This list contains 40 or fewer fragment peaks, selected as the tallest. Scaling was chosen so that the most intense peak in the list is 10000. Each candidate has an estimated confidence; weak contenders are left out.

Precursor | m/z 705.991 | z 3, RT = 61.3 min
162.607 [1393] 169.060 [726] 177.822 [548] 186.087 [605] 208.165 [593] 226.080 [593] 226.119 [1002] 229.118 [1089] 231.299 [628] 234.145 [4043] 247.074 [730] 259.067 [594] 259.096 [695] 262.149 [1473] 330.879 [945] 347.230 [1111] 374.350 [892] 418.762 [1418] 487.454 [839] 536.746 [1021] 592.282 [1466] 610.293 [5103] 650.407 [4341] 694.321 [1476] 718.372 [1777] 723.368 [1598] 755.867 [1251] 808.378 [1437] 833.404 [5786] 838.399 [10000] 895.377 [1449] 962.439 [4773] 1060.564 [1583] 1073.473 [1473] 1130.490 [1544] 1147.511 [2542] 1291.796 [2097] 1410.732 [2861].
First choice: GHNTSIIDMGQEDENQLSK
Chance of being right: 99%
Formula: C85H138N26O35S
Explained intensity: 61%
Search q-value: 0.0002
Neutral mass: 2114.951 Da
Order not fixed by the main ion series: G1-I6, G10-Q11, E14-Q16, S18-K19
Identified fragments:
162.607 [1393](?) 169.060 [726](?) 177.822 [548](?) 186.087 [605](int(GQ)) 208.165 [593](?) 226.080 [593](?) 226.119 [1002](?) 229.118 [1089](int(ID)) 231.299 [628](?) 234.145 [4043](y2) 247.074 [730](int(DM)) 259.067 [594](?) 259.096 [695](?) 262.149 [1473](?) 330.879 [945](?) 347.230 [1111](y3) 374.350 [892](?) 418.762 [1418](?) 487.454 [839](?) 536.746 [1021](y9-H2O 2+) 592.282 [1466](b6-H2O) 610.293 [5103](b6) 650.407 [4341](?) 694.321 [1476](?) 718.372 [1777](y6) 723.368 [1598](b7) 755.867 [1251](?) 808.378 [1437](?) 833.404 [5786](y7) 838.399 [10000](b8) 895.377 [1449](?) 962.439 [4773](y8) 1060.564 [1583](?) 1073.473 [1473](y9-NH3) 1130.490 [1544](y10-NH3) 1147.511 [2542](y10) 1291.796 [2097](?) 1410.732 [2861](?).

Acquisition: Sample origin: Carassius carassius. The sample: material: brain; extract: phosphopeptides (TiO2 enrichment). Digestion protease: trypsin. Source instrument: Q Exactive.